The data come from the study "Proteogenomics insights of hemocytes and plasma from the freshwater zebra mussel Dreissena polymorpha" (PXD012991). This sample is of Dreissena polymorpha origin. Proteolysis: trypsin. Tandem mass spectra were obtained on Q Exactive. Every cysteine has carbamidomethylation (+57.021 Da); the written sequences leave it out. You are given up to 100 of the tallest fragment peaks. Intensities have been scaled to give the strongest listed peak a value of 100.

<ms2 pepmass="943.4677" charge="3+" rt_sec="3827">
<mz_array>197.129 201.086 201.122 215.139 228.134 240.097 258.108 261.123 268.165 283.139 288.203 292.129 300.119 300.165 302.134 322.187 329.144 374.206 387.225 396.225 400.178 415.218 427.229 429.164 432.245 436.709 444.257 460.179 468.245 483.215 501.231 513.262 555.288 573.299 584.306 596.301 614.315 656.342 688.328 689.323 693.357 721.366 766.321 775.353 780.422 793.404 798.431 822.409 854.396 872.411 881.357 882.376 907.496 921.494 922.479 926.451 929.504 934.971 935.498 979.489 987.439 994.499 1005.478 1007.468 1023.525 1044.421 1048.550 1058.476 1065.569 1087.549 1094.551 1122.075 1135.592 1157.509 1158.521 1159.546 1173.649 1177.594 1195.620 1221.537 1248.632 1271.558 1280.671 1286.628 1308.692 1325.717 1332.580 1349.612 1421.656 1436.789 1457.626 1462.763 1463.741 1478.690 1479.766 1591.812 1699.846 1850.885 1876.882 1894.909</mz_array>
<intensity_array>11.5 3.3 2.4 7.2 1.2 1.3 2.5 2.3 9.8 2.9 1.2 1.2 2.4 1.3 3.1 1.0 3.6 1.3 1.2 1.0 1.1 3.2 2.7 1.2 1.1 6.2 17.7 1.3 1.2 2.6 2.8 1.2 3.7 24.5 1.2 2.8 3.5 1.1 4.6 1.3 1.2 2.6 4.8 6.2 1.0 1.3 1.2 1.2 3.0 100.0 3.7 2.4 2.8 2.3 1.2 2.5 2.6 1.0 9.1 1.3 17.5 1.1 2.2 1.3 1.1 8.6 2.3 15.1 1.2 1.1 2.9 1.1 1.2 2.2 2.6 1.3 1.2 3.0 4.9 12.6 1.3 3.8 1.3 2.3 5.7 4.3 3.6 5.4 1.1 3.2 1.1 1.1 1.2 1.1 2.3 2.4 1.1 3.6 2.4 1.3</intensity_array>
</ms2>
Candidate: no peptide assigned